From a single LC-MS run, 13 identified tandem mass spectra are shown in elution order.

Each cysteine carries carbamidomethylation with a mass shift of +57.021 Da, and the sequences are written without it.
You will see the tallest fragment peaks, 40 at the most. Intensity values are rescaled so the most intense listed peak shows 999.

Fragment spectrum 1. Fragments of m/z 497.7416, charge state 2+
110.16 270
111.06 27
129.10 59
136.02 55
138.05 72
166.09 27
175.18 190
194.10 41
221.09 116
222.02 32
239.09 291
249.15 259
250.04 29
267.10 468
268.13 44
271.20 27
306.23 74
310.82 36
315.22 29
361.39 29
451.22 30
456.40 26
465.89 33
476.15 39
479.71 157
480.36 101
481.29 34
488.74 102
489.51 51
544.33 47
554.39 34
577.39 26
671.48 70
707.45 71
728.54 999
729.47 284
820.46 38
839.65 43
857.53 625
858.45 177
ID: HEGGYYIR
Match probability: 0.99
Matched intensity: 73% | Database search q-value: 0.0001 | Measured neutral mass: 993.469 Da | Order not shown by the fragments: G4-Y5
Ion assignments: 175.18 (y1); 239.09 (a2); 249.15 (b2-H2O); 267.10 (b2); 271.20 (y2-NH3); 306.23 (b3-H2O); 451.22 (y3); 488.74 (p-H2O^2); 544.33 (b5); 671.48 (y5); 707.45 (b6); 728.54 (y6); 729.47 (y6 isotope); 820.46 (b7); 857.53 (y7); 858.45 (y7 isotope)

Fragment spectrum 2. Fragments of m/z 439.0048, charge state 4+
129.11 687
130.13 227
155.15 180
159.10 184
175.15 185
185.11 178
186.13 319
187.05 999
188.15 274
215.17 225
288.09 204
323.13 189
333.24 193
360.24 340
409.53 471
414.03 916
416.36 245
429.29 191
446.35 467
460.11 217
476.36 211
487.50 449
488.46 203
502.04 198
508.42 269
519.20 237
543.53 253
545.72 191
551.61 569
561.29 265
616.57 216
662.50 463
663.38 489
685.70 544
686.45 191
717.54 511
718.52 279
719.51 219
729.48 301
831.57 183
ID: TPGKGPTVGKITEAQLR
Match probability: 0.99
Matched intensity: 28% | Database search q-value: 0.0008 | Source protein: Large ribosomal subunit protein uL11 (rplK, A9W8M0) | Species: Methylorubrum extorquens | Measured neutral mass: 1751.990 Da | Order not shown by the fragments: P2-K4, G5-V8, G9-I11
Ion assignments: 175.15 (y1); 288.09 (y2); 416.36 (y3); 487.50 (y4); 508.42 (y9^2); 519.20 (b11^2 or y15^3); 551.61 (y16^3); 616.57 (y5); 685.70 (y13^2); 717.54 (y6); 718.52 (y6 isotope)

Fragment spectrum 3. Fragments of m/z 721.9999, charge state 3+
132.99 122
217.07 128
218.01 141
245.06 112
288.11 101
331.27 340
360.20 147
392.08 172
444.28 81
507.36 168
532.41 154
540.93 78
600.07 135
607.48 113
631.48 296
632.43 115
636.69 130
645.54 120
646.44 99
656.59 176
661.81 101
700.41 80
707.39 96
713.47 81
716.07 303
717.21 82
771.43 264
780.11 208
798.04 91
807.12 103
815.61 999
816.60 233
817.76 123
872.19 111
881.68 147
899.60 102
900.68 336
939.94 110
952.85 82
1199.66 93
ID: FGCGIAQCGACTVHLGGTAAR
Match probability: 0.99
Matched intensity: 42% | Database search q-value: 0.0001 | Measured neutral mass: 2162.978 Da | Order not shown by the fragments: F1-C3, C8-G9, A10-T12, G16-R21
Ion assignments: 392.08 (y8^2); 507.36 (a5); 532.41 (y6); 607.48 (y12^2); 645.54 (y7); 716.07 (y14^2); 780.11 (y15^2); 815.61 (y16^2); 872.19 (y17^2); 881.68 (y9); 900.68 (y18^2)

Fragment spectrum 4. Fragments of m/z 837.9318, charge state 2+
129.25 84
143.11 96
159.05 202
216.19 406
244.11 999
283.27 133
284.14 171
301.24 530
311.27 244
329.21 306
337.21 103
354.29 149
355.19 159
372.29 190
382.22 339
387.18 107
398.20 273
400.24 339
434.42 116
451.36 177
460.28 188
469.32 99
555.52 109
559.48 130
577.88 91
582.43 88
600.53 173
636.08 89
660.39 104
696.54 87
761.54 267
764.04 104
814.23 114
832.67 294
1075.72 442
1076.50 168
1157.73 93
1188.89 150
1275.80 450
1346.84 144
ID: SAGLASLDQATTVTDPK
Match probability: 0.99
Matched intensity: 73% | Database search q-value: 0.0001 | Source protein: Glycine--tRNA ligase beta subunit (glyS, B7KUK7) | Species: Methylorubrum extorquens | Measured neutral mass: 1673.849 Da | Order not shown by the fragments: S1-A2, D8-Q9, T14-D15, P16-K17
Ion assignments: 129.25 (y1-H2O); 159.05 (b2); 216.19 (b3); 244.11 (y2); 301.24 (a4); 311.27 (b4-H2O); 329.21 (b4); 372.29 (a5); 382.22 (b5-H2O); 400.24 (b5); 460.28 (y4); 469.32 (b6-H2O); 559.48 (y5); 582.43 (b7-H2O); 600.53 (b7); 660.39 (y6); 761.54 (y7); 832.67 (y8); 1075.72 (y10); 1188.89 (y11); 1275.80 (y12); 1346.84 (y13)

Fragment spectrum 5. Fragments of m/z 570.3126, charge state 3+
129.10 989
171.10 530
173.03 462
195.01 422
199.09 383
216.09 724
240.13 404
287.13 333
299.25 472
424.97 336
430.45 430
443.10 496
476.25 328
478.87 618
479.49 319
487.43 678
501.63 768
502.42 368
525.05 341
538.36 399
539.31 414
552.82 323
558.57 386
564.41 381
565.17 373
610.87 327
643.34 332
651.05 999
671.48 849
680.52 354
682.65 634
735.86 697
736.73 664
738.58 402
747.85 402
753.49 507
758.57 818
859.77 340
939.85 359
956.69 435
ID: TNIGHTEPTSGLAGLLK
Match probability: 0.90
Matched intensity: 26% | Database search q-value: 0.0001 | Measured neutral mass: 1707.916 Da | Order not shown by the fragments: T1-N2, I3-E7, G11-A13, G14-K17
Ion assignments: 430.45 (y4); 476.25 (b9^2); 478.87 (y10^2); 564.41 (p-H2O^3); 671.48 (y7); 747.85 (y15^2); 753.49 (b7); 758.57 (y8); 859.77 (y9); 956.69 (y10)

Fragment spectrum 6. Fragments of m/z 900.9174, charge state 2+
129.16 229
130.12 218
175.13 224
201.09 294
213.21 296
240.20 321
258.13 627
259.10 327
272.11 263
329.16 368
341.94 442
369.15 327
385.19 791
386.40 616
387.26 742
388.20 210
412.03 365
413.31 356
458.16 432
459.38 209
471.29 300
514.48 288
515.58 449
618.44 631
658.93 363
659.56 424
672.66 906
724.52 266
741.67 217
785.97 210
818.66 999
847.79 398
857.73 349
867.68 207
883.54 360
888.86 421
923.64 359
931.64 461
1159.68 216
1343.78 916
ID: AAEDAPSDLIEAEDQAR
Match probability: 0.99
Matched intensity: 34% | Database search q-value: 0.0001 | Measured neutral mass: 1799.820 Da | Order not shown by the fragments: A1-E3, P6-S7, D8-L9, E11-A12, E13-A16
Ion assignments: 175.13 (y1); 272.11 (b3); 387.26 (b4); 388.20 (b4 isotope); 618.44 (y5); 672.66 (y12^2); 818.66 (y7); 931.64 (y8); 1159.68 (y10); 1343.78 (y12)

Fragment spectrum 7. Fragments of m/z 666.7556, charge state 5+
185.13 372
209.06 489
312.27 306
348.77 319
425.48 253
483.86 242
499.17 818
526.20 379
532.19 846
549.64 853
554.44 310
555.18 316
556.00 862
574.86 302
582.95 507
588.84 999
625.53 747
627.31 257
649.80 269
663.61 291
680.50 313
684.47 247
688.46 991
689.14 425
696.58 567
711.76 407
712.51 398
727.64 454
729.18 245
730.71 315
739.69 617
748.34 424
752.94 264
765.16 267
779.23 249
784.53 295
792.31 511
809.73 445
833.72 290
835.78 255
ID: AHTQDGPVRPGQLHVAVIGAGATGTELAAELHR
Match probability: 0.90
Matched intensity: 25% | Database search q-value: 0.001 | Measured neutral mass: 3328.742 Da | Order not shown by the fragments: A1-A16, V17-I18, G19-G21, A22-E26, H32-R33
Ion assignments: 312.27 (y2); 425.48 (y3); 554.44 (y4); 625.53 (y5); 688.46 (b21^3); 696.58 (y6); 727.64 (y15^2); 809.73 (y7); 833.72 (y17^2)

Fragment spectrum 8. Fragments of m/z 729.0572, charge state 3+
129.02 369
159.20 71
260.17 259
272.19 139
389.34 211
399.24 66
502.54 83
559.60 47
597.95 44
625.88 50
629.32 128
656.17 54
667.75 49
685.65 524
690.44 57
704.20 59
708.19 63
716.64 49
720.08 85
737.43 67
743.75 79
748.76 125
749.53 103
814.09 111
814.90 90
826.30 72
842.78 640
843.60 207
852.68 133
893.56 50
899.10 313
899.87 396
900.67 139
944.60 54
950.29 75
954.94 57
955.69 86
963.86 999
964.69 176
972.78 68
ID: MKEIGMGALLAVAQGSAREPR
Match probability: 0.90
Matched intensity: 56% | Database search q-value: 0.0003 | Source protein: Probable cytosol aminopeptidase (pepA, A9VXD6) | Species: Methylorubrum extorquens | Measured neutral mass: 2184.150 Da | Order not shown by the fragments: A8-E19, P20-R21
Ion assignments: 260.17 (b2); 272.19 (y2); 389.34 (b3); 502.54 (b4); 559.60 (b5); 685.65 (y20^3); 690.44 (b6); 720.08 (y14^2); 748.76 (y15^2); 814.09 (y16^2); 842.78 (y17^2); 899.10 (y18^2); 963.86 (y19^2)

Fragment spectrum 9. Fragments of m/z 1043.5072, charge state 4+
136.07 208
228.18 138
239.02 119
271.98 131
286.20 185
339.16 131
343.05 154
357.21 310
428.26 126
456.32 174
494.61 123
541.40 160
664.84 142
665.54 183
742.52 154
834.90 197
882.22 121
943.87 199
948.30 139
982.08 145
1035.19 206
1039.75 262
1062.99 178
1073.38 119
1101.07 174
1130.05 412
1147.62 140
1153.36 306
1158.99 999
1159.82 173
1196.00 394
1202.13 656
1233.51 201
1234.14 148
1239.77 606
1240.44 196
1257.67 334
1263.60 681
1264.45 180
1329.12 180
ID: LDGVALESSNGWNNAGTGHSALAELNYTPEDSKGNVQINK
Match probability: 0.90
Matched intensity: 37% | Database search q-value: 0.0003 | Source protein: Probable malate:quinone oxidoreductase (mqo, A0A2N9AV24) | Species: Methylorubrum extorquens | Measured neutral mass: 4170.000 Da | Order not shown by the fragments: L1-G3, V4-A5, L6-E7, S8-N10, G11-N13, N14-A15, G16-T28, P29-D31, S32-G34, N35-K40
Ion assignments: 136.07 (immonium Y); 286.20 (b3); 357.21 (y3-NH3 or a4); 428.26 (a5); 456.32 (b5); 494.61 (y9^2); 541.40 (a6); 664.84 (y12^2); 882.22 (y25^3); 943.87 (y27^3); 1062.99 (y30^3); 1153.36 (b34^3); 1158.99 (y33^3); 1233.51 (b25^2 or y35-H2O^3); 1234.14 (y23-H2O^2)

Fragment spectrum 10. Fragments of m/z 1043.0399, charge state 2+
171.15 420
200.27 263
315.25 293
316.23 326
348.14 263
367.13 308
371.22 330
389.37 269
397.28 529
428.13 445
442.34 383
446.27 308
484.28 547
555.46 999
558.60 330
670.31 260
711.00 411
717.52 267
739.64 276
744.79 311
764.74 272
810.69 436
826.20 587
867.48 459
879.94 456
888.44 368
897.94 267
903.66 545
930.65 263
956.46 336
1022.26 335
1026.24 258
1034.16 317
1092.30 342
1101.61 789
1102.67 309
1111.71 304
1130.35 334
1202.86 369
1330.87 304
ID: AVEALAAEGATPASSLEDLAAK
Match probability: 0.90
Matched intensity: 31% | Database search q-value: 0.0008 | Source protein: Decarboxylating 6-phosphogluconate dehydrogenase (gnd, A0AAX3WGV5) | Species: Methylorubrum extorquens | Measured neutral mass: 2084.065 Da | Order not shown by the fragments: A1-V2, E3-A4, A7-E8, G9-A10, P12-K22
Ion assignments: 171.15 (b2); 200.27 (y2-H2O); 371.22 (b4); 484.28 (b5); 555.46 (b6); 1034.16 (p-H2O^2); 1101.61 (y11); 1102.67 (y11 isotope); 1202.86 (y12); 1330.87 (y14)

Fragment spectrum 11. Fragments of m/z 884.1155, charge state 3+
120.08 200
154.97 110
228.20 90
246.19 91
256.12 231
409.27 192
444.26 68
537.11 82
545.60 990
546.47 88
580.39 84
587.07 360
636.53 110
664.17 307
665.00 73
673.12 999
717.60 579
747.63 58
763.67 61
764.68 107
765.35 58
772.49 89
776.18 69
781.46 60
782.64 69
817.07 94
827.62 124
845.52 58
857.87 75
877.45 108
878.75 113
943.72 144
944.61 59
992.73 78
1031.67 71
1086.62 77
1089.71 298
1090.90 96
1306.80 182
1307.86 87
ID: AGFSVERPVFSEPGTPDIQNLYAR
Match probability: 0.90
Matched intensity: 65% | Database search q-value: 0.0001 | Source protein: Succinyl-diaminopimelate desuccinylase (dapE, A9W376) | Species: Methylorubrum extorquens | Measured neutral mass: 2649.325 Da | Order not shown by the fragments: A1-S4, V5-V9, F10-E12, P13-T15, N20-L21, A23-R24
Ion assignments: 120.08 (immonium F); 228.20 (y2-H2O); 246.19 (y2); 409.27 (y3); 444.26 (b5-H2O); 545.60 (y9^2); 636.53 (y5); 664.17 (y12-H2O^2); 673.12 (y12^2); 763.67 (y20^3); 764.68 (y6); 827.62 (b8-NH3); 845.52 (y15-H2O^2); 877.45 (y7); 943.72 (b9); 944.61 (b9 isotope); 992.73 (y8); 1089.71 (y9); 1090.90 (y9 isotope); 1306.80 (b12); 1307.86 (b12 isotope)

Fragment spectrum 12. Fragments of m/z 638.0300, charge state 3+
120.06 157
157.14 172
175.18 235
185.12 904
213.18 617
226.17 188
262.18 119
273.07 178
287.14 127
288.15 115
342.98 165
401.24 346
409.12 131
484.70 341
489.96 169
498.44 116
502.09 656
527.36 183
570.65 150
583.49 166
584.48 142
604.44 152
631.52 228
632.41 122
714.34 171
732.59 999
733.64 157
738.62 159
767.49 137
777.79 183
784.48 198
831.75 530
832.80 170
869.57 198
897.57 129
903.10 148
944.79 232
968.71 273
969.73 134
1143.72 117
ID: LVVGDVADQALVTETILR
Match probability: 0.99
Matched intensity: 59% | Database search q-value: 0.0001 | Measured neutral mass: 1911.068 Da | Order not shown by the fragments: L1-V2, V3-V6, A7-D8, E14-T15
Ion assignments: 175.18 (y1); 185.12 (a2); 213.18 (b2); 401.24 (y3); 484.70 (b10^2 or b5); 583.49 (b6); 631.52 (y5); 732.59 (y6); 733.64 (y6 isotope); 831.75 (y7); 832.80 (y7 isotope); 869.57 (b17^2); 897.57 (b9); 944.79 (y8); 968.71 (b10); 969.73 (b10 isotope); 1143.72 (y10)

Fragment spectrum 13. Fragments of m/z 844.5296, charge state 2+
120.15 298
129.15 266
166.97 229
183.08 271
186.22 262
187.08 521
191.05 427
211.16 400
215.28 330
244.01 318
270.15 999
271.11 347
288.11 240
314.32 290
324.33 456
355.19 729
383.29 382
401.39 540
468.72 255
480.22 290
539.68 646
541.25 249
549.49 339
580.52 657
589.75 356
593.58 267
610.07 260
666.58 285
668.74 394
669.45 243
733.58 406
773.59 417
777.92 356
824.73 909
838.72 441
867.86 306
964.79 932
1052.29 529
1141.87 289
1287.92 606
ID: SVTLPILPAQPVLAIR
Match probability: 0.90
Matched intensity: 37% | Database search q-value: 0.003 | Source protein: Alpha-2-macroglobulin family protein (KEC54_08140, A0AAX3WL24) | Species: Methylorubrum extorquens | Measured neutral mass: 1687.045 Da | Order not shown by the fragments: S1-V2, T3-L4, P5-I6, A9-Q10, P11-R16
Ion assignments: 187.08 (b2); 270.15 (b3-H2O or y2-H2O); 288.11 (b3 or y2); 383.29 (b4-H2O); 401.39 (b4); 480.22 (b5-H2O); 539.68 (y10^2); 593.58 (b6-H2O); 668.74 (y6); 867.86 (y8); 964.79 (y9); 1287.92 (y12)

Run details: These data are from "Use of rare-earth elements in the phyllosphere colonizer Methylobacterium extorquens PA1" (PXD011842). Sample origin: Methylorubrum extorquens PA1. Sample details: strain: PA1; material: bacterial cells. Digestion: trypsin. Instrument and fragmentation method: Orbitrap Fusion, HCD. Expect fragment mass errors of up to 0.5 m/z.